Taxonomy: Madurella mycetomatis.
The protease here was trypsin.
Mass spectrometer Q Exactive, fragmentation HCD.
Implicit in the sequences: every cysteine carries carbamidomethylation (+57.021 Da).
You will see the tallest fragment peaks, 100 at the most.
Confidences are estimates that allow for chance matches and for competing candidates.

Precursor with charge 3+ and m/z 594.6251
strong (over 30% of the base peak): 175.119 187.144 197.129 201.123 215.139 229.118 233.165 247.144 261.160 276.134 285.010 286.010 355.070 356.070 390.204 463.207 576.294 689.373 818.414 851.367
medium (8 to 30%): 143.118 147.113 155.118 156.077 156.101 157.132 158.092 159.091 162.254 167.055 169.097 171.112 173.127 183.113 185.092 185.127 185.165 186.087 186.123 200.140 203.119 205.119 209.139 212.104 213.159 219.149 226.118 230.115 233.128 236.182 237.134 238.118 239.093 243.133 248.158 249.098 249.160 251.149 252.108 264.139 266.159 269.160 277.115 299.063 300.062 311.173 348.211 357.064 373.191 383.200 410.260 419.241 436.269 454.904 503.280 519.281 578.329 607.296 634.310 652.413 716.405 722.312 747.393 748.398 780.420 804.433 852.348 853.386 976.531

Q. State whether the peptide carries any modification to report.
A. No reportable modification.

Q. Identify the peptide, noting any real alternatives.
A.
* GGNQHIDEIELLCQR - very high, 99%

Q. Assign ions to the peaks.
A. 158.09 = y1-NH3, 175.12 = y1, 239.09 = b5-NH3++, 463.21 = y3, 576.29 = y4, 607.30 = b6, 689.37 = y5, 722.31 = b7, 818.41 = y6, 851.37 = b8

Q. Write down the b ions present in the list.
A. b6, b7 and b8.

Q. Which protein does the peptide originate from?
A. Serine hydroxymethyltransferase (MMYC01_205731, A0A175W0X3), residues 76 to 90.

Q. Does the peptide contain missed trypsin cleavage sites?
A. Missed cleavages: none.

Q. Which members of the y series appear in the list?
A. y1, y3, y4, y5 and y6.